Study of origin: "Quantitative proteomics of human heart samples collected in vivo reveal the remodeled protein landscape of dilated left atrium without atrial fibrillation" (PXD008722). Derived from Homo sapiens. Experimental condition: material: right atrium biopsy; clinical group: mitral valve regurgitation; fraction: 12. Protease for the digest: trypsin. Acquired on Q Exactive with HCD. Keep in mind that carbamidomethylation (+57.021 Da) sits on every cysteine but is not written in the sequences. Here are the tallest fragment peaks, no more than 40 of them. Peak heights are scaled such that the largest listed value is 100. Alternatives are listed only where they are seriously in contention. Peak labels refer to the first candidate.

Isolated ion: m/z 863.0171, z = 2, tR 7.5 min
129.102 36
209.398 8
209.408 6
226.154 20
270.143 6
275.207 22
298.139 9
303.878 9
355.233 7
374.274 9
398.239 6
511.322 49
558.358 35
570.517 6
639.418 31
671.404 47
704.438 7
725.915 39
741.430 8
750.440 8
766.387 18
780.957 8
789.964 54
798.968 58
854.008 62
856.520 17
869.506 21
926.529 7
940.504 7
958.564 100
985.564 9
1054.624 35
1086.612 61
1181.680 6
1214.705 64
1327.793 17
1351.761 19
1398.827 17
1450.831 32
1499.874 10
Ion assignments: {"275.207": "y2 +KK", "374.274": "y3 +V", "671.404": "y6 +PAE", "856.520": "y8 +GK", "985.564": "y9 +E", "1086.612": "y10 +T", "1214.705": "y11 +K", "1327.793": "y12 +I", "1398.827": "y13 +A", "1499.874": "y14 +T", "750.440": "y14++", "798.968": "y15++ +P", "226.154": "b2 +KP", "398.239": "b4 +TA", "511.322": "b5 +I", "639.418": "b6 +K", "869.506": "b8 +TE", "926.529": "b9 +G", "1054.624": "b10 +K", "1351.761": "b13 +PAE", "1450.831": "b14 +V", "725.915": "b14++", "789.964": "b15++ +K", "129.102": "y1-H2O", "741.430": "y14-H2O++", "780.957": "b15-H2O++", "854.008": "prec-H2O++", "270.143": "internal-PTA", "298.139": "internal-PAE"}
Call: KPTAIKTEGKPAEVKK, 0.99
Modified residues: none | Matched intensity: 79% | Organism: Homo sapiens | Observed mass: 1724.020 Da | Residues whose order the peaks leave open: P11-E13